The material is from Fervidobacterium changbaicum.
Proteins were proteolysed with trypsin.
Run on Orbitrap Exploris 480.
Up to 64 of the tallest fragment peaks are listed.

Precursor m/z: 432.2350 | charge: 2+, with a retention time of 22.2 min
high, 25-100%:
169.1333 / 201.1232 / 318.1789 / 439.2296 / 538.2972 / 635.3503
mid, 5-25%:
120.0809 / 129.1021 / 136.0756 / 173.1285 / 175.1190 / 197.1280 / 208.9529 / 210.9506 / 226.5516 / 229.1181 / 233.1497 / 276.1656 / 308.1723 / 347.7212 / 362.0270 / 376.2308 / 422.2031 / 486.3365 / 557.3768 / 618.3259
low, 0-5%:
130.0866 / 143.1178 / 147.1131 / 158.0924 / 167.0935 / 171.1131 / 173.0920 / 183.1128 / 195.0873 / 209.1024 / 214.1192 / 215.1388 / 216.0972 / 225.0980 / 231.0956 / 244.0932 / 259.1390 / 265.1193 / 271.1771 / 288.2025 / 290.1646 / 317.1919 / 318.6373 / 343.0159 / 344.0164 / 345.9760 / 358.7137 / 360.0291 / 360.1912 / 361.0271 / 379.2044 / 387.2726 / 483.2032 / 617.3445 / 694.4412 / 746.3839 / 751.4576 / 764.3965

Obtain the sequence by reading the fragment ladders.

Converting the precursor at m/z 432.2350 (2+) to neutral mass gives 862.455 Da.

y series read C-terminus first; origin at water plus a proton (19.018):
y1 175.1190: +156.1012 = R
y2 276.1656: +101.0466 = T
y3 439.2296: +163.0640 = Y
y4 538.2972: +99.0676 = V
y5 635.3503: +97.0531 = P
y6 764.3965: +129.0462 = E
Difference between MH+ and the last y ion: 99.07 = V

matched_peptide = VEPVYTR; calculated_mass = 862.455 Da.

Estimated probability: 0.99
Matched peaks: 175.12 = y1+ | 276.17 = y2+ | 439.23 = y3+ | 538.30 = y4+ | 635.35 = y5+ | 318.18 = y5++ | 764.40 = y6+ | 229.12 = b2+ | 158.09 = y1-NH3+ | 259.14 = y2-NH3+ | 422.20 = y3-NH3+ | 617.34 = y5-H2O+ | 618.33 = y5-NH3+ | 746.38 = y6-H2O+ | 201.12 = a2+ | 169.13 = int(PV-CO) | 197.13 = int(PV) | 265.12 = int(YT) | 360.19 = int(PVY) | 136.08 = Imm-Y